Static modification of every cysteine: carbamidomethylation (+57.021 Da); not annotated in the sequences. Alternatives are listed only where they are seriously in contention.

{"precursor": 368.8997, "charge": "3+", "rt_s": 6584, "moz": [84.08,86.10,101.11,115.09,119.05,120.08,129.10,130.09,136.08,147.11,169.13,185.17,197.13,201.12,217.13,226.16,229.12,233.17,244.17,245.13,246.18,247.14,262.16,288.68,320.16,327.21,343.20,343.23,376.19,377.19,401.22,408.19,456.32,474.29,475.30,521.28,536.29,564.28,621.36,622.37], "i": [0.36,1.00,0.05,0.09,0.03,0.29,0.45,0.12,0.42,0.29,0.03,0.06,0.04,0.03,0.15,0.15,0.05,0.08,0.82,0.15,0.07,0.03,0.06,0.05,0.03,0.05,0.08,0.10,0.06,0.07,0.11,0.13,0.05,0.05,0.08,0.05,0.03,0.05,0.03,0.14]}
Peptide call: LKPFYLVPK [almost certain]
Monoisotopic mass: 1103.6743 Da; Precursor error: +2.7 ppm; Intensity explained: 78%; Bonds covered: 4 of 8; Protein: Cyclic GMP-AMP synthase (CGAS, Q8N884); Taxon: Homo sapiens; Precursor neutral mass: 1103.677 Da
Fragment annotation: 86.10 (immonium L/I) | 244.17 (y2) | 129.10 (y1-H2O) | 136.08 (immonium Y) | 84.08 (immonium K-NH3) | 120.08 (immonium F) | 147.11 (y1) | 226.16 (y2-H2O) | 217.13 (int. PF-CO) | 245.13 (int. PF) | 408.19 (int. PFY) | 130.09 (y1-NH3) | 343.23 (y3) | 521.28 (int. PFYL) | 456.32 (y4) | 101.11 (immonium K) | 197.13 (int. VP) | 536.29 (int. KPFY) | 169.13 (int. VP-CO)

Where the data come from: Material from Homo sapiens was analysed. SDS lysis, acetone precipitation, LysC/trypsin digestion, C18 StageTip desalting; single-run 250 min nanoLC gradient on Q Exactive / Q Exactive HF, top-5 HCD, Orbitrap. Sample details: material: cell line; strain: OVCAR5. Digest: trypsin. The technique used to fragment the peptides was HCD.